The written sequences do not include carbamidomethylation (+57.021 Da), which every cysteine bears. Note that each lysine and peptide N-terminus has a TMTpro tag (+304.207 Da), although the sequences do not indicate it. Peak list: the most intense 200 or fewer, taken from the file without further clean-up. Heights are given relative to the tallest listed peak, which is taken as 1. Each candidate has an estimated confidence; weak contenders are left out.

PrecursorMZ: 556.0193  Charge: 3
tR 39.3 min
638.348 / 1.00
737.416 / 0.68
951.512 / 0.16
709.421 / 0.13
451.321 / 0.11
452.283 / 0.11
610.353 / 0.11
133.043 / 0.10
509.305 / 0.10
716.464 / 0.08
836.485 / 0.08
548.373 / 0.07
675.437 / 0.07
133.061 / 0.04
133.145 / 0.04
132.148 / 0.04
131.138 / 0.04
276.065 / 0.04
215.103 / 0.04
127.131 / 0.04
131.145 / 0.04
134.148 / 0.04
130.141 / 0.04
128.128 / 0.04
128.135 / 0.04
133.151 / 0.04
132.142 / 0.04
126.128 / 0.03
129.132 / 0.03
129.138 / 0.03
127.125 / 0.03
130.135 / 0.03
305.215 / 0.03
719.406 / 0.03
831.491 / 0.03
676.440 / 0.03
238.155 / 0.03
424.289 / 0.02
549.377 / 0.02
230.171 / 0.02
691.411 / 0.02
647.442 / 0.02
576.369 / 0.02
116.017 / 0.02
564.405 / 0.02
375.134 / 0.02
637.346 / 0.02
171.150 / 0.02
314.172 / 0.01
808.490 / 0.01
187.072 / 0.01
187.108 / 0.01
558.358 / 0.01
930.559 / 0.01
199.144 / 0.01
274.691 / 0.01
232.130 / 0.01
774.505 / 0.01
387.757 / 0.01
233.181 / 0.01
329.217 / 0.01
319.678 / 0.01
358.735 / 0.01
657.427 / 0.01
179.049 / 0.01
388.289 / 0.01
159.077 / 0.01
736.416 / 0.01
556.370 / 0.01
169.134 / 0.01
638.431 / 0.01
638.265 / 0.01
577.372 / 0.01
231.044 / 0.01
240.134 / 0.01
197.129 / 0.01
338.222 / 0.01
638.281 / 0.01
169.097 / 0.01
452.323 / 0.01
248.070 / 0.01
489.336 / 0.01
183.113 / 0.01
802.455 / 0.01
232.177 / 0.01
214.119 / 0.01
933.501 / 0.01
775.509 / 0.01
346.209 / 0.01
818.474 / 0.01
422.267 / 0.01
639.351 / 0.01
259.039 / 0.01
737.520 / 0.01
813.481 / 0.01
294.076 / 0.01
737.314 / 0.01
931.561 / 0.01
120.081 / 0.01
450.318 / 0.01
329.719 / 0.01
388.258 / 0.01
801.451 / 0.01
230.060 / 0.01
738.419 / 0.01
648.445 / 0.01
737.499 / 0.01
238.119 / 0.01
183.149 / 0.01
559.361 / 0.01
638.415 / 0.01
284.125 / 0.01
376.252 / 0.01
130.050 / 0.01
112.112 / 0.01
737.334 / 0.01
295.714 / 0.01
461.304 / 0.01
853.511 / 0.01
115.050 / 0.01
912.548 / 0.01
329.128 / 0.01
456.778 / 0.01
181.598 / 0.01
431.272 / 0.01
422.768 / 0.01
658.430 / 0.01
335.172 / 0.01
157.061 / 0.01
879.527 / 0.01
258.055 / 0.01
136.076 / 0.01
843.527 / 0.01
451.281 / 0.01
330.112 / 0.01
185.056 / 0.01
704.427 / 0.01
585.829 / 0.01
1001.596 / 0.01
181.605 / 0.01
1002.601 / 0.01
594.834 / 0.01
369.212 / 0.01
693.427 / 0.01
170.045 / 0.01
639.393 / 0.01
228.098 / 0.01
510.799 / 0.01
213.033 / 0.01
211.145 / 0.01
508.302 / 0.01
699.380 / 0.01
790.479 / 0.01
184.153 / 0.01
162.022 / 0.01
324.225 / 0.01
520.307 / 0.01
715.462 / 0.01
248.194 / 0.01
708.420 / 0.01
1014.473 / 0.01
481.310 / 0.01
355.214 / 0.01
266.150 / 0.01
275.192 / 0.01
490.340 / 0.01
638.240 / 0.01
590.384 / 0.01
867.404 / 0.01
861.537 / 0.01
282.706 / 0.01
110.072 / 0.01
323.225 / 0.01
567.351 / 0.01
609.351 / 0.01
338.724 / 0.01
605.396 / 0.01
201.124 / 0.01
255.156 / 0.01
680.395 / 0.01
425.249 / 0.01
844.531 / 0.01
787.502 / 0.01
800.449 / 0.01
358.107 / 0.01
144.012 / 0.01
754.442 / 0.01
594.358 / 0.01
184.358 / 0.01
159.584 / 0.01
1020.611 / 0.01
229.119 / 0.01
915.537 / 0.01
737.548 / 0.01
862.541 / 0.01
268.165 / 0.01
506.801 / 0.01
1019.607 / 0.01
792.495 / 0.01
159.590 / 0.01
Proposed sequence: ALSVVSSAVPK (fairly high)
Formula: C63[13C]14H134N14[15N]4O21; Precursor mass error: +2.3 ppm; Protein: GPI inositol-deacylase (Pgap1, Q3UUQ7); Species: Mus musculus; Neutral mass: 1665.036 Da; Specificity: one end was not made by the enzyme
Assigned peaks: 451.321 is y1; 548.373 is y2; 274.691 is y2^2; 647.442 is y3; 324.225 is y3^2; 376.252 is b1; 489.336 is b2; 576.369 is b3; 675.437 is b4; 774.505 is b5; 861.537 is b6; 1019.607 is b8; 787.502 is y5-H2O; 558.358 is b3-H2O; 657.427 is b4-H2O; 843.527 is b6-H2O; 930.559 is b7-H2O; 1001.596 is b8-H2O; 305.215 is tag ion; 126.128 is reporter; 127.125 is reporter; 127.131 is reporter; 128.128 is reporter; 128.135 is reporter; 129.132 is reporter; 129.138 is reporter; 130.135 is reporter; 130.141 is reporter; 131.138 is reporter; 131.145 is reporter; 132.142 is reporter; 132.148 is reporter; 133.145 is reporter; 133.151 is reporter; 134.148 is reporter; 275.192 is y2^2 isotope; 452.323 is y1 isotope; 490.340 is b2 isotope; 549.377 is y2 isotope; 559.361 is b3-H2O isotope; 577.372 is b3 isotope; 648.445 is y3 isotope; 658.430 is b4-H2O isotope; 676.440 is b4 isotope; 775.509 is b5 isotope; 844.531 is b6-H2O isotope; 862.541 is b6 isotope; 931.561 is b7-H2O isotope; 1002.601 is b8-H2O isotope; 1020.611 is b8 isotope

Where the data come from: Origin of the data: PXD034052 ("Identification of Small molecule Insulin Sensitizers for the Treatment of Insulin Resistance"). The sample derives from Mus musculus. Recorded for this sample: multiplex: pooled TMTpro-16plex channels of mixed experimental conditions. Peptides were produced with trypsin as the protease. How were the spectra acquired? On Orbitrap Eclipse, using HCD.